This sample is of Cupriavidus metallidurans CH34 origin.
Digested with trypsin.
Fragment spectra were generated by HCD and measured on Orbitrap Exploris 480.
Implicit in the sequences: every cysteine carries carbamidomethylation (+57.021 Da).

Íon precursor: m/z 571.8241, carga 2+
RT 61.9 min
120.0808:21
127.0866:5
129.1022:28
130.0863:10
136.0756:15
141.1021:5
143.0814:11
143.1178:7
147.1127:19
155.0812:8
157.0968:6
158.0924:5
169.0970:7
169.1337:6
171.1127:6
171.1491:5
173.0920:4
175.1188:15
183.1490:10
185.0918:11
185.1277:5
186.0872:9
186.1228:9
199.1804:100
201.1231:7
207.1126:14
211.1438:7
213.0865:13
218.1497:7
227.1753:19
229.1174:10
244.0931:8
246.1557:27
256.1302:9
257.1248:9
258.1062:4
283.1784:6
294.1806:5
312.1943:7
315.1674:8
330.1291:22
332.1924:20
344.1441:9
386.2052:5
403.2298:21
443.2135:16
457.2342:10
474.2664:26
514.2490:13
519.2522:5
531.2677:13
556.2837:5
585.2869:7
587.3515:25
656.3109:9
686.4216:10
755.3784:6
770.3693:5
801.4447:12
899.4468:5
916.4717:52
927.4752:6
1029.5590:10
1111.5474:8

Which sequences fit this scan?
IIDDVLAANAK [99%]

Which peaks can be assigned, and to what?
129.1022 → y1-H2O
130.0863 → y1-NH3
143.0814 → int(AA)
147.1127 → y1
158.0924 → int(AN-CO)
185.1277 → int(LA)
186.0872 → int(AN)
199.1804 → a2
201.1231 → y2-NH3
218.1497 → y2
227.1753 → b2
229.1174 → int(ID)
257.1248 → int(AAN)
294.1806 → y6++
315.1674 → y3-NH3
330.1291 → int(DDV)
332.1924 → y3
344.1441 → int(IDD)
386.2052 → y4-NH3
403.2298 → y4
443.2135 → int(IDDV)
457.2342 → b4
474.2664 → y5
587.3515 → y6
686.4216 → y7
801.4447 → y8
899.4468 → y9-NH3
916.4717 → y9
1029.5590 → y10

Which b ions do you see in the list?
b2 and b4.

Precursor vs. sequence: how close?
Theoretical m/z = 571.8244, thus error = -0.6 ppm.

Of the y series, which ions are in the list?
y1, y2, y3, y4, y5, y6, y7, y8, y9 and y10.

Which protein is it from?
Aspartyl/glutamyl-tRNA(Asn/Gln) amidotransferase subunit B (gatB, Q1LSE4), residues 432 to 442.